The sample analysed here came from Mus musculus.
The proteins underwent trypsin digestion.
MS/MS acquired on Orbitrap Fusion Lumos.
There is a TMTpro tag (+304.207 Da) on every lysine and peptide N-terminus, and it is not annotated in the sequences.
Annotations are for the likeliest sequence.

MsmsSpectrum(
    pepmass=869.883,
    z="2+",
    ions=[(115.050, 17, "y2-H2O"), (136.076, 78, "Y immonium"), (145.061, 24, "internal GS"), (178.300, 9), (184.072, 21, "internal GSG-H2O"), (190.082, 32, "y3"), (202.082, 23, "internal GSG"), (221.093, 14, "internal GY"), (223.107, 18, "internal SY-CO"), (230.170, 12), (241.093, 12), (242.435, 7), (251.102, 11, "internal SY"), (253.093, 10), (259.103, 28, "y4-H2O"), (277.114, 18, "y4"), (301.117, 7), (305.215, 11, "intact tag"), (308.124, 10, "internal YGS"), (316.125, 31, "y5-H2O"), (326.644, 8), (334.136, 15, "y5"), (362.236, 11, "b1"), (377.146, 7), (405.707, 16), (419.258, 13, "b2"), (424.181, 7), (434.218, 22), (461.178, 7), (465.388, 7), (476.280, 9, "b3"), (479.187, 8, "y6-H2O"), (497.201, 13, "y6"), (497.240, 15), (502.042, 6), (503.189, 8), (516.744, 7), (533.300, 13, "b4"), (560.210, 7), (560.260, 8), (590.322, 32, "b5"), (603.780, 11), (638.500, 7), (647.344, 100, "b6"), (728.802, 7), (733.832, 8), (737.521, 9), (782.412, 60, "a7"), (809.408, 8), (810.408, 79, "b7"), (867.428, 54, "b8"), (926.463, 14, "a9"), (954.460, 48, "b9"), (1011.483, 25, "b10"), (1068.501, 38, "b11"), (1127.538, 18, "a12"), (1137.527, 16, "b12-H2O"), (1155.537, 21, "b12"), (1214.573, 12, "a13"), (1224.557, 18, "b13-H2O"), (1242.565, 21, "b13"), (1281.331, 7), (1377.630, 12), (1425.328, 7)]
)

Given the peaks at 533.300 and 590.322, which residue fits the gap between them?
That is a gap of 57.022, so it matches glycine (G) (residue mass 57.021).

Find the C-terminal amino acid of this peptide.
It is glycine (G).

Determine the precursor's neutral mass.
The calculation (m/z − 1.00728) × 2 returns 1737.751 Da.

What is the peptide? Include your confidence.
{"GGGGGGYGSGGSSYGSGGG": 0.99}

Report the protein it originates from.
Keratin, type II cytoskeletal 1 (KRT1, P04264, Homo sapiens), residues 519 to 537.